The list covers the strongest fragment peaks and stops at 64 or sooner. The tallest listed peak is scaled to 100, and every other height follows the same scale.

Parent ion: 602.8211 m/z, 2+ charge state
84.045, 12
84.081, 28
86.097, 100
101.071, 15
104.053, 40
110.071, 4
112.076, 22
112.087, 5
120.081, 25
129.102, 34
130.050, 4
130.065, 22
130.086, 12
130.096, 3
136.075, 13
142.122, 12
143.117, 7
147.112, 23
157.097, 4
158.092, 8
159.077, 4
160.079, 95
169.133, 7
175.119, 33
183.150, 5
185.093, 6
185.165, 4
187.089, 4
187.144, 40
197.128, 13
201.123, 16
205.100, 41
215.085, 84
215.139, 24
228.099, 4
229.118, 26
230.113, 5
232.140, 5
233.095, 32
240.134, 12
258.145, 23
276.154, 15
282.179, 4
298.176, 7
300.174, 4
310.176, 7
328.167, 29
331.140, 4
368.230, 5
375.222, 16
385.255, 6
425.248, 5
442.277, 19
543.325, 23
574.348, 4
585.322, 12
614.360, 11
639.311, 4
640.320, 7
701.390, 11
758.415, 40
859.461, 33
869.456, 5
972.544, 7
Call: MTLTGSATGPLR, likely, 65%; else MTITGSATGPLR, long shot, 35%
Measured neutral mass: 1203.628 Da
Peak annotations for the first candidate: imm. L/I at 86.097 | imm. M at 104.053 | imm. R-NH3 at 112.087 | y1-NH3 at 158.092 | TG internal at 159.077 | y1 at 175.119 | TL-CO internal at 187.144 | TL-H2O internal at 197.128 | a2 at 205.100 | b2-H2O at 215.085 | TL internal at 215.139 | ATG internal at 230.113 | b2 at 233.095 | b3-H2O at 328.167 | y3-NH3 at 368.230 | y3 at 385.255 | y4-NH3 at 425.248 | y4 at 442.277 | y5 at 543.325 | y6 at 614.360 | y7 at 701.390 | y8 at 758.415 | y9 at 859.461 | y10 at 972.544

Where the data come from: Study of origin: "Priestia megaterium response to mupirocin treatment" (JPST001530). The biological material was derived from Priestia megaterium NBRC 15308 = ATCC 14581. Experimental condition: strain: NBRC 15308 (ATCC 14581). Protease: trypsin. The measurements were made on Q Exactive.